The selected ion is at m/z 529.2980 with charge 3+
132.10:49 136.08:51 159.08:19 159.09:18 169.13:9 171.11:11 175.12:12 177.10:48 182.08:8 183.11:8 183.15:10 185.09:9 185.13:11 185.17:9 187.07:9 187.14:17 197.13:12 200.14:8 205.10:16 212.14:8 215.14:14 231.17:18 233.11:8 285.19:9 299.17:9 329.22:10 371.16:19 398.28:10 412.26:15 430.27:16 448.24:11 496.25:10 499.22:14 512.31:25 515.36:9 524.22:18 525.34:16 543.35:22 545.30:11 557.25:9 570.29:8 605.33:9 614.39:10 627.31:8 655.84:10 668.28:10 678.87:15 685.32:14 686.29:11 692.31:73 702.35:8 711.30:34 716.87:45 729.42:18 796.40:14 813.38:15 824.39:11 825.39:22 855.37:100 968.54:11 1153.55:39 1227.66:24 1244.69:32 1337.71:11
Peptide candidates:
1. KTVTIADKPSADQVL (firm, 99%)
Modifications: none; Formula: C69H120N18O24; Precursor error: -0.1 ppm; Matched intensity: 24%; Bond coverage: 9 of 14; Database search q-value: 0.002; Protein match: Enoyl-[acyl-carrier-protein] reductase, mitochondrial (W09H1.5, O45903); Protein's organism: Caenorhabditis elegans; Observed mass: 1584.872 Da; Order not fixed by the main ion series: K1-V3, K8-S10, A11-D12
Peak identities: [(132.10, "y1+"), (212.14, "b2-H2O+"), (231.17, "y2+"), (329.22, "b3+"), (371.16, "int. PSAD"), (412.26, "b4-H2O+"), (430.27, "b4+"), (499.22, "int. PSADQ"), (515.36, "a5+"), (525.34, "b5-H2O+"), (543.35, "b5+"), (545.30, "y5+"), (605.33, "b12-H2O++"), (614.39, "b6+"), (729.42, "b7+"), (1227.66, "b12+"), (1337.71, "b13-H2O+")]

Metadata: Sampled organism(s): Caenorhabditis elegans. Conditions of this sample: strain: syp-4::ha(ie29); gfp::cosa-1(meIs8); genotype: HA-tagged SYP-4, GFP-tagged COSA-1; material: meiotic nuclei from germline; time: young adult (48 hours after L1); medium: peptone-enriched nematode growth medium with E. coli OP50; treatment: bait: anti-HA antibody (SYP-4::HA); extract: anti-HA immunoprecipitation, in-gel digestion. The peptides result from digestion with chymotrypsin.